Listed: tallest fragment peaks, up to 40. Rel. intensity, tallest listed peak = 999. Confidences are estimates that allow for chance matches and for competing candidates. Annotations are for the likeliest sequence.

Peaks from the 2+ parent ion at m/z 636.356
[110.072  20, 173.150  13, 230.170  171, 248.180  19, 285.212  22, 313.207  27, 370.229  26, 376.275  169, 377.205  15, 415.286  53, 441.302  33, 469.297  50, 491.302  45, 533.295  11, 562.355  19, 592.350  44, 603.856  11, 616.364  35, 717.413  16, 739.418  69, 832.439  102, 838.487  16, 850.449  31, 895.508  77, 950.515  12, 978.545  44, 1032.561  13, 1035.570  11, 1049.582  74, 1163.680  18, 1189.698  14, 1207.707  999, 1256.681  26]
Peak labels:
y1	376.275
y2	491.302
y3	592.350
y4	739.418
y5	838.487
y6	895.508
b1	377.205
b3	533.295
b2-CH4SO	370.229
b3-CH4SO	469.297
b4-CH4SO	616.364
b5-CH4SO	717.413
b6-CH4SO	832.439
intact tag	230.170
Best match: [+229.1629]-M[+15.9949]GVFTDK[+229.1629]
Confidence: secure, 99%
Mods: a TMT 6/10/11-plex tag on the N-terminus, oxidation on M1 and a TMT 6/10/11-plex tag on K7
Calculated mass: 1270.6997 Da
Share of listed intensity explained: 37%
Cleavages seen: 6 of 6
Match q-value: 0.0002
Residues the ladder does not order: none

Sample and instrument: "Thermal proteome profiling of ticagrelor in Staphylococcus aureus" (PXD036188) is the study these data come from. In terms of species, the sample is from Staphylococcus aureus. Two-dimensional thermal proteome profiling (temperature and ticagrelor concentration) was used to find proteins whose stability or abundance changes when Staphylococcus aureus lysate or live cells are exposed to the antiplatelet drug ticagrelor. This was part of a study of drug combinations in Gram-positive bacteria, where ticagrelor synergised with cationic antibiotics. Cells or lysate treated with ticagrelor doses, heated across a temperature range; soluble protein collected, processed by modified SP3, trypsin-digested, TMT-labelled, analysed by shotgun LC-MS/MS on a Q Exactive Orbitrap. Sample details: tmt mix: ticagrelor doses and temperatures (2D thermal proteome profiling). Digestion was done with trypsin. Instrument for these spectra: Q Exactive.